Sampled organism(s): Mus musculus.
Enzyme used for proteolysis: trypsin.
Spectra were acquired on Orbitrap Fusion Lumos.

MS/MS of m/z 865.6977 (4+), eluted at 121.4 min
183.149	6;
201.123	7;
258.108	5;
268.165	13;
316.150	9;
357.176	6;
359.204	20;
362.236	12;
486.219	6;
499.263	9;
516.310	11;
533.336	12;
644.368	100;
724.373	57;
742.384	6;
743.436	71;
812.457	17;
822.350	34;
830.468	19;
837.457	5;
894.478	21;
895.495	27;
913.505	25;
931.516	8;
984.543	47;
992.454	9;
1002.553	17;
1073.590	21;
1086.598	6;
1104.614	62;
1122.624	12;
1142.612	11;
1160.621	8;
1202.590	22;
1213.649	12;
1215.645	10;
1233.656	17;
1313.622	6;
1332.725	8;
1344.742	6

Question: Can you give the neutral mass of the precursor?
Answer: First m/z − 1.00728, then × 4: 3458.762 Da.

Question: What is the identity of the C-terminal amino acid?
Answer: Arginine (R).

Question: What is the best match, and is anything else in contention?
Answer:
1. (+304.21)-GPGQVSTAASALSLDLQEVEPLGLPQAS(+79.97)PSR, probability 98%

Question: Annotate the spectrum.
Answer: int. LS 201.123, int. QE 258.108, int. PLG 268.165, int. SLD 316.150, int. DLQ 357.176, y3 359.204, b1 362.236, int. DLQE 486.219, y5-H3PO4 499.263, b3 516.310, b4 644.368, y7-H3PO4 724.373, b5 743.436, b6-H2O 812.457, y7 822.350, b6 830.468, y8-H3PO4 837.457, y9-H3PO4 894.478, b7-H2O 913.505, b7 931.516, b8-H2O 984.543, y9 992.454, b8 1002.553, b9 1073.590, y11-H3PO4 1104.614, b10-H2O 1142.612, b10 1160.621, y11 1202.590, b11-H2O 1213.649, y12-H3PO4 1233.656, y12-H2O 1313.622, y13-H3PO4 1332.725, b12 1344.742

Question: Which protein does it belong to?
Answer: Enhancer of mRNA-decapping protein 4 (Edc4, Q3UJB9), residues 700 to 730.

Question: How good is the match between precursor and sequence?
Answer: The expected m/z is 865.6977, making the error -0.1 ppm.

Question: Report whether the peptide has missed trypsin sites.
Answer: Count: 0.

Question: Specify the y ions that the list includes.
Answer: y3, y7, y9 and y11.